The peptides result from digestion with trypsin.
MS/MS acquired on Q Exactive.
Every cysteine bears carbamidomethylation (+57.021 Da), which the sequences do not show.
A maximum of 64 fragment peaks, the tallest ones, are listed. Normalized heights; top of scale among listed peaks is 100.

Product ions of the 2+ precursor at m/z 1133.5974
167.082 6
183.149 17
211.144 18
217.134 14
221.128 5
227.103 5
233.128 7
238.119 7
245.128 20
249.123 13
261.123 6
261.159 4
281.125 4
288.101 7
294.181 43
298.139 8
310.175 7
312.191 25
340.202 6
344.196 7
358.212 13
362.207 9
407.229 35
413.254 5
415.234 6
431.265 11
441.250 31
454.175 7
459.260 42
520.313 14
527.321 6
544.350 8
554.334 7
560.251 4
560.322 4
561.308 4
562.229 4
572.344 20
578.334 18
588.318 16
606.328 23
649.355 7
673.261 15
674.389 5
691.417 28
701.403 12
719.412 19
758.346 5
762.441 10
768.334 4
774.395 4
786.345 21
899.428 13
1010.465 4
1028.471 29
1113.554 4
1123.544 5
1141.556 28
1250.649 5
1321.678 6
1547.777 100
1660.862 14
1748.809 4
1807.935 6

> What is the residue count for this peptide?
19 residues in total.

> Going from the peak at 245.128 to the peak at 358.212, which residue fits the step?
The peaks are 113.084 apart, matching leucine or isoleucine (L/I) with residue mass 113.084.

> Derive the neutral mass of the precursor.
By the relation M = (m/z − 1.00728) × 2, M is 2265.180 Da.

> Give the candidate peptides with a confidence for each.
FPLTFIPEASCQILELPYK
Reliability: confident, 99%

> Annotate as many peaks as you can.
- int(PL-28), 183.149
- int(PL), 211.144
- a2, 217.134
- int(TF-28), 221.128
- int(PE), 227.103
- int(PY-28), 233.128
- b2, 245.128
- int(TF), 249.123
- int(PY), 261.123
- int(FI), 261.159
- int(PLT-18), 294.181
- int(PEA), 298.139
- y2, 310.175
- int(PLT), 312.191
- b3-18, 340.202
- int(LTF-18), 344.196
- b3, 358.212
- int(LTF), 362.207
- y3, 407.229
- a4, 431.265
- b4-18, 441.250
- b4, 459.260
- y4, 520.313
- int(PLTFI), 572.344
- a5, 578.334
- b5-18, 588.318
- b5, 606.328
- y5, 649.355
- int(PEASCQ), 673.261
- a6, 691.417
- b6-18, 701.403
- b6, 719.412
- y6, 762.441
- y13(2+), 774.395
- y10, 1250.649
- y11, 1321.678
- y13, 1547.777
- y14, 1660.862
- y15, 1807.935

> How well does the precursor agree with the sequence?
m/z (calc) = 1133.5950; error = +2.1 ppm.

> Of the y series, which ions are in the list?
y2, y3, y4, y5, y6, y10, y11, y13, y14 and y15.

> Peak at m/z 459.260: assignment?
m/z 459.260 is assigned as b4, that is, the first 4 residues (FPLT), charge 1+.

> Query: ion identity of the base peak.
For m/z 1547.777, the assignment is y13: the last 13 residues (PEASCQILELPYK), charge 1+.